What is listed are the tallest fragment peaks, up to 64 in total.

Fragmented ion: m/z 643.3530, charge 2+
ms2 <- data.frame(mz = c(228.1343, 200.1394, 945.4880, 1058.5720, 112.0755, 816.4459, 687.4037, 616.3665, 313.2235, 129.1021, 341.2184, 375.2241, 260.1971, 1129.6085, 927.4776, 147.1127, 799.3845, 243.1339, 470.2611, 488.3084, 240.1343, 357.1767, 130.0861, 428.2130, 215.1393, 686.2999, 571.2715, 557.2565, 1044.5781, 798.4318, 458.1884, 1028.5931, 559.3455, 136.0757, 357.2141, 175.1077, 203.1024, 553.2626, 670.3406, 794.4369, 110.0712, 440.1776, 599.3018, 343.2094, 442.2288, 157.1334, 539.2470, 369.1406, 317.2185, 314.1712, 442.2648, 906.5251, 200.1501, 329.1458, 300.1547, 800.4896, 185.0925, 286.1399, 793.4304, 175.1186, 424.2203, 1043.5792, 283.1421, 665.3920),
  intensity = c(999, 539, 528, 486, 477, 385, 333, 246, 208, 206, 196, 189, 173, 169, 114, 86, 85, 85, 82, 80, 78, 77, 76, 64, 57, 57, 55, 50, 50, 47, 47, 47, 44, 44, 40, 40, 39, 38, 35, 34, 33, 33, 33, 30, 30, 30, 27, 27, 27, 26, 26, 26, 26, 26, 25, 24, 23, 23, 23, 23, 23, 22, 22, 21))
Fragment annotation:
147.1127  y1
260.1971  y2
375.2241  y3
488.3084  y4
559.3455  y5
616.3665  y6
687.4037  y7
816.4459  y8
945.4880  y9
1058.5720  y10
1129.6085  y11
228.1343  b2
341.2184  b3
470.2611  b4
599.3018  b5
670.3406  b6
130.0861  y1-17
357.2141  y3-18
798.4318  y8-18
927.4776  y9-18
129.1021  a1
200.1394  a2
313.2235  a3
442.2648  a4
215.1393  int IE-28
243.1339  int IE
300.1547  int AID
314.1712  int AIE
329.1458  int EAGA
357.1767  int GAID
Ranked matches:
#1 K[Formyl]AIEEAGAIDLK (90%)
Modifications: formylation on K1
Error: -0.8 ppm
Backbone bonds with an ion: 11 of 11
Precursor neutral mass: 1284.691 Da

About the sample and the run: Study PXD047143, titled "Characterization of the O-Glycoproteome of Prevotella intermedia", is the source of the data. The biological source of the sample is Prevotella intermedia ATCC 25611 = DSM 20706. Experimental condition: strain: ATCC 25611. For digestion, trypsin was used. Source instrument: Orbitrap Fusion Lumos.